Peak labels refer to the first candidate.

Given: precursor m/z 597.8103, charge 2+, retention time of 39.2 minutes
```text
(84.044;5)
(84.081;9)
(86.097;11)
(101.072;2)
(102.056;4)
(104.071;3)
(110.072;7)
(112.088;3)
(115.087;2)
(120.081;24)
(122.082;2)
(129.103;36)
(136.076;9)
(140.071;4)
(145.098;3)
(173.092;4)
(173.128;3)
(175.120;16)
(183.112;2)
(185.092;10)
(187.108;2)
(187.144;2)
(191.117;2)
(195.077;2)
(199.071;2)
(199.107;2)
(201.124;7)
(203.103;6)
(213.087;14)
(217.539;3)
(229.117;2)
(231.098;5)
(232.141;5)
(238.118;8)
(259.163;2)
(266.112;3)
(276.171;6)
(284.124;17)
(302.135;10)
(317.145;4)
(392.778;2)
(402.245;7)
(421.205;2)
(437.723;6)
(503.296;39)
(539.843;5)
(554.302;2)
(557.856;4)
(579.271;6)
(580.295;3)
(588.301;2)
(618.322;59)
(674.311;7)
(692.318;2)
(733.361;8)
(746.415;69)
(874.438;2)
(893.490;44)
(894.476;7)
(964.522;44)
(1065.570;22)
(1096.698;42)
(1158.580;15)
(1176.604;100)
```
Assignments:
ion	m/z
y1	175.12
y2	232.14
y4	402.25
y5	503.30
y6	618.32
y7	746.42
y8	893.49
y9	964.52
y10	1065.57
b2	231.10
b3	302.14
b6	692.32
b2-H2O	213.09
b3-H2O	284.12
b6-H2O	674.31
a1	102.06
a2	203.10
internal TA-CO	145.10
internal TA	173.09
internal FK	276.17
E-H2O immonium	84.04
K-NH3 immonium	84.08
L/I immonium	86.10
R-NH3 immonium	112.09
F immonium	120.08
Shortlist:
1) ETAFKDTGLGR (confidence 99%)
Share of listed intensity explained: 57%; Bond coverage: 9 of 10; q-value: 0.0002; Protein match: Formin-1 (FMN1, Q68DA7); Residues: 254-264; Protein's organism: Homo sapiens; Measured neutral mass: 1193.606 Da; Order not fixed by the main ion series: G8-L9

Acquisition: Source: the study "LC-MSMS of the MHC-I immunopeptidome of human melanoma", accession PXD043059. Species of origin: Homo sapiens. Sample conditions: extract: MHC class I immunoprecipitated peptides. Protease: none. MS used: orbitrap.